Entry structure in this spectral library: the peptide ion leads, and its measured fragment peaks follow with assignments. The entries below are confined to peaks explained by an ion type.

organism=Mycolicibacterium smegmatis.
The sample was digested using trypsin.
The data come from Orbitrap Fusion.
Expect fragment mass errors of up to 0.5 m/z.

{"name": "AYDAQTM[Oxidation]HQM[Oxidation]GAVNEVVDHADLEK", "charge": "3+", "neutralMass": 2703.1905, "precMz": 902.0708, "ms2": [[136.06,0.63,"imm Y"],[147.05,0.20,"y1"],[207.13,1.00,"a2"],[235.11,0.25,"b2"],[350.17,0.60,"b3"],[356.94,0.20,"y6++"],[389.23,0.25,"y3"],[575.37,0.19,"y5"],[605.26,0.16,"b10++"],[633.69,0.18,"b11++"],[684.44,0.18,"y12++"],[712.31,0.51,"y6"],[713.43,0.24,"y6 M+1"],[718.72,0.21,"b13++"],[827.52,0.33,"y7"],[926.47,0.52,"y8"],[927.52,0.24,"y8 M+1"],[1025.57,0.31,"y9"]]}
Est. probability: 99%

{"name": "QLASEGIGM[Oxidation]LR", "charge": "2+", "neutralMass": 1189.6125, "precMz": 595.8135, "ms2": [[157.08,0.29,"y1-H2O"],[175.14,0.85,"y1"],[214.17,1.00,"a2"],[224.09,0.32,"b2-H2O"],[242.12,0.53,"b2"],[492.34,0.32,"y4"],[586.98,0.58,"precursor-H2O++"],[662.29,0.52,"y6"],[878.47,0.55,"y8"],[949.47,0.60,"y9"],[950.55,0.31,"y9 M+1"]]}
Est. probability: 99%

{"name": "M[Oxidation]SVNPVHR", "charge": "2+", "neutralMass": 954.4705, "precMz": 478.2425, "ms2": [[175.10,0.36,"y1"],[207.11,0.18,"a2"],[235.12,0.31,"b2"],[254.74,0.12,"y4++"],[295.16,0.13,"y2-NH3"],[312.17,0.19,"y2"],[334.16,0.24,"b3"],[448.25,0.09,"b4"],[491.34,0.11,"y4-NH3"],[508.34,1.00,"y4"],[509.30,0.14,"y4 M+1"],[605.35,0.09,"y5-NH3"],[616.34,0.14,"a6"],[622.37,0.67,"y5"],[623.30,0.18,"y5 M+1"],[721.46,0.30,"y6"],[808.48,0.18,"y7"]]}
Est. probability: 99%